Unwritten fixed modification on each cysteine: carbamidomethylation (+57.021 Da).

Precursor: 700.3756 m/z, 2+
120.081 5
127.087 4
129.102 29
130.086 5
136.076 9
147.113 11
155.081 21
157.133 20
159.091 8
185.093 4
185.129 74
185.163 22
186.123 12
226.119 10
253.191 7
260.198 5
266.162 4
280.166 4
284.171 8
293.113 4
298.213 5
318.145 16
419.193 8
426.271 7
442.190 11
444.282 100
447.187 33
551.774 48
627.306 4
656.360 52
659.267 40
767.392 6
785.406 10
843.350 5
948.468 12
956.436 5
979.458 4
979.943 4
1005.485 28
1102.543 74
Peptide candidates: {"IAIPGYEPDPSIK": "almost certain, 99%"}
Modified residues: none
Elemental formula: C65H102N14O20
Calculated monoisotopic mass: 1398.7395 Da
Mass error: -2.0 ppm
Matched intensity: 84%
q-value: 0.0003
Protein: ATP-dependent RNA helicase RhlE (rhlE, P25888)
Protein's organism: Escherichia coli
Neutral mass: 1398.737 Da
Fragment assignments:
120.081 5 n/a
127.087 4 internal PG-CO
129.102 29 y1-H2O
130.086 5 y1-NH3
136.076 9 immonium Y
147.113 11 y1
155.081 21 internal PG
157.133 20 a2
159.091 8 n/a
185.093 4 internal PS
185.129 74 b2
185.163 22 n/a
186.123 12 n/a
226.119 10 n/a
253.191 7 n/a
260.198 5 y2
266.162 4 n/a
280.166 4 n/a
284.171 8 n/a
293.113 4 internal YE
298.213 5 b3
318.145 16 internal PGY
419.193 8 n/a
426.271 7 y4-H2O
442.190 11 n/a
444.282 100 y4
447.187 33 internal PGYE
551.774 48 y10++
627.306 4 n/a
656.360 52 y6
659.267 40 internal PGYEPD
767.392 6 y7-H2O
785.406 10 y7
843.350 5 n/a
948.468 12 y8
956.436 5 n/a
979.458 4 n/a
979.943 4 n/a
1005.485 28 y9
1102.543 74 y10

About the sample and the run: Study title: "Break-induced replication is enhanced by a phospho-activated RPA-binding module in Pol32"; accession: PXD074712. The study covers Escherichia coli and Saccharomyces cerevisiae. Recorded for this sample: material: recombinant Trx-Pol32 RBM (aa 248-264) fusion protein expressed in E. coli; treatment: in vitro kinase reaction with TAP-tagged Cdc7. The sample was digested using trypsin. MS instrument: Orbitrap Exploris 480 | fragmentation: HCD.